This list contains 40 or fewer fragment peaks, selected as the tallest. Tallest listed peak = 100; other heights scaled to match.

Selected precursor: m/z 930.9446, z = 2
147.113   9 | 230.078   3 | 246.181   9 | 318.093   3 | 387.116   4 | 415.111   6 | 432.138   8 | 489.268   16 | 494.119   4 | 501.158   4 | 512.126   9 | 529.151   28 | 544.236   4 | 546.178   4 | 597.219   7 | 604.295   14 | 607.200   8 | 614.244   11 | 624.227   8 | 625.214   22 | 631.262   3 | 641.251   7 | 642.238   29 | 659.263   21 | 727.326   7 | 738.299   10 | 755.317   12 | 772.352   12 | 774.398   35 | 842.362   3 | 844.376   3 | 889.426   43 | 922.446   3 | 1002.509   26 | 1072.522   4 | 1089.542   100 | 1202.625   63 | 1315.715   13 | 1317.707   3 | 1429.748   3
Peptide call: N(+0.98)SDNNLLSLDGLDNEVK
How sure: fairly high, 95%
Close rivals: NSDN(+0.98)NLLSLDGLDNEVK [very low, 5%]
The site of the modification is ambiguous.
Mass error: -0.1 ppm; Cleavages seen: 12 of 16; From protein: Trafficking protein particle complex subunit 8 (TRAPPC8, Q9Y2L5); Residues: 272-288; Species: Homo sapiens
Annotation, taking the likeliest candidate:
147.113 → y1
230.078 → internal-DN
246.181 → y2
318.093 → b3
415.111 → b4-NH3
432.138 → b4
489.268 → y4
529.151 → b5-NH3
546.178 → b5
604.295 → y5
641.251 → b6-H2O
642.238 → b6-NH3
659.263 → b6
755.317 → b7-NH3
772.352 → b7
774.398 → y7
889.426 → y8
1002.509 → y9
1072.522 → y10-NH3
1089.542 → y10
1202.625 → y11
1315.715 → y12
1429.748 → y13

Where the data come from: Source species: Homo sapiens. Proteolysis was carried out with trypsin. The fragmentation method was HCD.